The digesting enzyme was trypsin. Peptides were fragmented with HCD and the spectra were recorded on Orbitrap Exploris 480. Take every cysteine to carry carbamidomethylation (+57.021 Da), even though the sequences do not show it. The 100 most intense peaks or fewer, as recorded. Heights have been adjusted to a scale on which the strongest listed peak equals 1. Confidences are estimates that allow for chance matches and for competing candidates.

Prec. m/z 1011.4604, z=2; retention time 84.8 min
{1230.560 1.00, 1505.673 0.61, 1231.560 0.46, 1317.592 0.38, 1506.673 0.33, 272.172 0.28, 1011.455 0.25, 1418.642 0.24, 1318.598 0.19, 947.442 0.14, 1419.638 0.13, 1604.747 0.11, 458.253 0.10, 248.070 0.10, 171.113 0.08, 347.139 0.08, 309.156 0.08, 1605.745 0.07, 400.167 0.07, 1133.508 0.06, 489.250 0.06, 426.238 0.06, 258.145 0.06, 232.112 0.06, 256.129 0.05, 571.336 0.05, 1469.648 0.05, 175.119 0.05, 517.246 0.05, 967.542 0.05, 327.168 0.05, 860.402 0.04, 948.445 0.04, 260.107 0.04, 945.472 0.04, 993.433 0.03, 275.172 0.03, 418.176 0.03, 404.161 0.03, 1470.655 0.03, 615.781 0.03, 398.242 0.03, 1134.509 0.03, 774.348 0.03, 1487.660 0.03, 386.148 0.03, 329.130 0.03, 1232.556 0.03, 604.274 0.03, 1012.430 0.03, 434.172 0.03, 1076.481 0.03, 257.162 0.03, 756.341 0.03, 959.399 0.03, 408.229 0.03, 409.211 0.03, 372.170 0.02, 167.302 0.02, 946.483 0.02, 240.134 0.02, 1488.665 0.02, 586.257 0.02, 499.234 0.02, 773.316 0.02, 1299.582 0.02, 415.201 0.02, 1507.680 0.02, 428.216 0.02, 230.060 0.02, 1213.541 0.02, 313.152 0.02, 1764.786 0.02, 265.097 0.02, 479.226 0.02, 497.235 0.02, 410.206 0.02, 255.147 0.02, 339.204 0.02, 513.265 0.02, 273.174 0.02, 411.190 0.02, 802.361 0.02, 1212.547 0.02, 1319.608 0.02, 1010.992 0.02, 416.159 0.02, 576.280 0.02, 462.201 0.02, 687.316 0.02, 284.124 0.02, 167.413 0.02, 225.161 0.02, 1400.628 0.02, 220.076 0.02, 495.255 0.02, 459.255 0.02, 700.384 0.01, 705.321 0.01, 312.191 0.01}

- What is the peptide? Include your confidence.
  GLSCVSTSPGESCELWPR
Chance of being right: 99%

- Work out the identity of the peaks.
  171.113 -> b2, 175.119 -> y1, 220.076 -> internal-SC-CO, 230.060 -> internal-SC-H2O, 232.112 -> internal-CV-CO, 240.134 -> b3-H2O, 248.070 -> internal-SC, 255.147 -> y2-NH3, 258.145 -> b3, 260.107 -> internal-CV, 272.172 -> y2, 273.174 -> y2 M+1, 284.124 -> internal-PGE, 329.130 -> internal-SCV-H2O, 347.139 -> internal-SCV, 400.167 -> b4-H2O, 418.176 -> b4, 434.172 -> internal-SCVS, 458.253 -> y3, 459.255 -> y3 M+1, 489.250 -> a5, 499.234 -> b5-H2O, 517.246 -> b5, 571.336 -> y4, 576.280 -> a6, 604.274 -> b6, 615.781 -> y10^2+, 687.316 -> b7-H2O, 700.384 -> y5, 705.321 -> b7, 774.348 -> b8-H2O, 860.402 -> y6, 947.442 -> y7, 948.445 -> y7 M+1, 1011.455 -> p^2+, 1076.481 -> y8, 1133.508 -> y9, 1134.509 -> y9 M+1, 1212.547 -> y10-H2O, 1213.541 -> y10-NH3, 1230.560 -> y10, 1231.560 -> y10 M+1, 1232.556 -> y10 M+2, 1299.582 -> y11-H2O, 1317.592 -> y11, 1318.598 -> y11 M+1, 1319.608 -> y11 M+2, 1400.628 -> y12-H2O, 1418.642 -> y12, 1419.638 -> y12 M+1, 1487.660 -> y13-H2O, 1488.665 -> y13-H2O M+1, 1505.673 -> y13, 1506.673 -> y13 M+1, 1507.680 -> y13 M+2, 1604.747 -> y14, 1605.745 -> y14 M+1, 1764.786 -> y15

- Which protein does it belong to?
  Cytosol aminopeptidase domain-containing protein (A0A8R2M479), residues 80 to 97 (shared; other genes: 2).

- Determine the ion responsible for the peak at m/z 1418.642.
  m/z 1418.642 is labelled y12, which refers to the last 12 residues (TSPGESCELWPR), charge 1+.